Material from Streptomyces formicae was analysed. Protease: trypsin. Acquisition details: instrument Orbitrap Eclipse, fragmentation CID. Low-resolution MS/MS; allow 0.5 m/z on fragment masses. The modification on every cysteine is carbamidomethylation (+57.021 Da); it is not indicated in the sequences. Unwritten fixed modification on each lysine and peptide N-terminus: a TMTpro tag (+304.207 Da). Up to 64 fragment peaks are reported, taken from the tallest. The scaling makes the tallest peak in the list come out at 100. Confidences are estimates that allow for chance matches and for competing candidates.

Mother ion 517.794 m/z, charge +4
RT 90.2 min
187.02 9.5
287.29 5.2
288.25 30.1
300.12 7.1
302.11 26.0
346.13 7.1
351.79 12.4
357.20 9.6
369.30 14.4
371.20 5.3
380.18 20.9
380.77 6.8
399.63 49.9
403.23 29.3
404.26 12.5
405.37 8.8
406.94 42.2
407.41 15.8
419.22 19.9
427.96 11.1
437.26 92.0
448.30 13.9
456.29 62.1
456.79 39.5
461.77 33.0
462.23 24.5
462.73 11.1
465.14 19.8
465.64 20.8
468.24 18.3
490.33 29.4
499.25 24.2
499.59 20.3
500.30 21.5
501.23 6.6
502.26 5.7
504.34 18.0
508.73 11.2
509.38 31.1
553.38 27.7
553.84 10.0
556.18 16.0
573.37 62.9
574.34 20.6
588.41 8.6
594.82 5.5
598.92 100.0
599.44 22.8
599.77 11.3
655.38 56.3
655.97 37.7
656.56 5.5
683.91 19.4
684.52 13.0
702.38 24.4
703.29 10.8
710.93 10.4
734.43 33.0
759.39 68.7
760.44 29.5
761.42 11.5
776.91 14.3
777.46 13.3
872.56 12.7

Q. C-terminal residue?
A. Arginine, R.

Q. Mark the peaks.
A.
288.25 → y2 +IR
403.23 → y3 +D
573.37 → y5 +GL
287.29 → y5^2+
702.38 → y6 +E
351.79 → y6^2+
759.39 → y7 +G
380.18 → y7^2+
872.56 → y8 +I
499.25 → b2 +HG
357.20 → b4^2+ +LT
598.92 → b8^2+
655.38 → b9^2+ +I
683.91 → b10^2+ +G
574.34 → y5 iso1
703.29 → y6 iso1
760.44 → y7 iso1

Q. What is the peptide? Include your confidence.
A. HGLTPILCIGEGLDIR (99%)

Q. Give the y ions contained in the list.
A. y2, y3, y5, y6, y7 and y8.

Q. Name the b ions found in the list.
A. b2, b4, b8, b9 and b10.

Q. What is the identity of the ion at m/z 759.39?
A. mz=759.39; ion=y7; description=the last 7 residues (GEGLDIR), charge 1+

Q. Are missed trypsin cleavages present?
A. Missed sites: 0.